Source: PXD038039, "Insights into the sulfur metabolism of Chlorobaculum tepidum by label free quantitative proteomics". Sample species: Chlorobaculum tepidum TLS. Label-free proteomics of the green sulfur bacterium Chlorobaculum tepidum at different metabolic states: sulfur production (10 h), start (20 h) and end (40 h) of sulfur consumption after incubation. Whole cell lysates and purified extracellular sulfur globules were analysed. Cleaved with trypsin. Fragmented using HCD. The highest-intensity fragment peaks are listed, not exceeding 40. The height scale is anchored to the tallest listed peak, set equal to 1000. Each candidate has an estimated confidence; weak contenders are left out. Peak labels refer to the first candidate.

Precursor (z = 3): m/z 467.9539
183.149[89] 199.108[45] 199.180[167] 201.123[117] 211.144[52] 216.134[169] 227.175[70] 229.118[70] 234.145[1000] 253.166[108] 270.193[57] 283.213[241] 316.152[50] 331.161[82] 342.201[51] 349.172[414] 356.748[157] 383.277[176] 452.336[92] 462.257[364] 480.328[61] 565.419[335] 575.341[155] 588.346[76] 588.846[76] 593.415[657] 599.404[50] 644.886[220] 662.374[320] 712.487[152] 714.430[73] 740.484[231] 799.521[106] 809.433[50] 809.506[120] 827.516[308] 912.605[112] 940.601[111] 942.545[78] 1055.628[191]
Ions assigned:
y_2 +SK 234.145
y_3 +D 349.172
y_4 +I 462.257
y_5 +L 575.341
y_6 +S 662.374
y_10++ 588.346
y_11++ +L 644.886
b_2 +IL 227.175
b_3 +R 383.277
b_4 +P 480.328
b_5 +L 593.415
b_6 +F 740.484
b_7 +S 827.516
b_8 +L 940.601
y_2-H2O 216.134
y_3-H2O 331.161
b_7-H2O 809.506
a_2 199.180
a_4 452.336
a_5 565.419
a_6 712.487
a_7 799.521
a_8 912.605
int PL-CO 183.149
int SL 201.123
int PL 211.144
int ID 229.118
int LR 270.193
int IDS 316.152
int LID 342.201
y_10++ M+1 588.846
First choice: ILRPLFSLIDSK - confident
Elemental formula: C66H112N16O17
Monoisotopic mass: 1400.8391 Da
Cleavages seen: 10 of 11
Protein: CRISPR-associated protein, CT1973 family (CT1973, Q8KB25)
Position in protein: 121-132
Taxon: Chlorobaculum tepidum
Measured neutral mass: 1400.840 Da
Residues whose order the peaks leave open: S11-K12